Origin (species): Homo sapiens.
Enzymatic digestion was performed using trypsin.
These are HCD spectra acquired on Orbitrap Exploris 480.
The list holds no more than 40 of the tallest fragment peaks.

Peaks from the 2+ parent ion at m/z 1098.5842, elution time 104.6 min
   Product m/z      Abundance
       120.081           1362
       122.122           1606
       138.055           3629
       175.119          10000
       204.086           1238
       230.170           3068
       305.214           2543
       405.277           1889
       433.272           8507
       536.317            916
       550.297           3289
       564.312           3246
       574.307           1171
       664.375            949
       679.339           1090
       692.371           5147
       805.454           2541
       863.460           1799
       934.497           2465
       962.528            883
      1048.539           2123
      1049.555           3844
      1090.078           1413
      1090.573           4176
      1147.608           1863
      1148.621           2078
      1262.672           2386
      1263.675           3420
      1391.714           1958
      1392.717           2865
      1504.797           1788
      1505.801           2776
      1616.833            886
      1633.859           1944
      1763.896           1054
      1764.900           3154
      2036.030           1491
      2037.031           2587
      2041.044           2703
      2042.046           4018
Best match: (tmtpro)-QMQLENVSVALEFLDR
Assignment confidence: 99%
Other candidates: -
Modifications: a TMTpro tag on the N-terminus
Elemental formula: C90[13C]7H159N23[15N]2O30S
Theoretical neutral mass: 2195.1581 Da
Share of listed intensity explained: 70%
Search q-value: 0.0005
Neutral mass: 2195.154 Da
Interpreted peaks: 175.119: y1; 550.297: y4; 679.339: y5; 863.460: y7; 962.528: y8; 1049.555: y9; 1148.621: y10; 1262.672: y11; 1391.714: y12; 1504.797: y13; 1763.896: y15; 433.272: b1; 564.312: b2; 692.371: b3; 805.454: b4; 934.497: b5; 1048.539: b6; 1147.608: b7; 405.277: a1; 536.317: a2; 664.375: a3; 1090.078: prec-NH3²⁺; 120.081: imm F; 305.214: tag ion; 1263.675: y11 M+1; 1392.717: y12 M+1; 1505.801: y13 M+1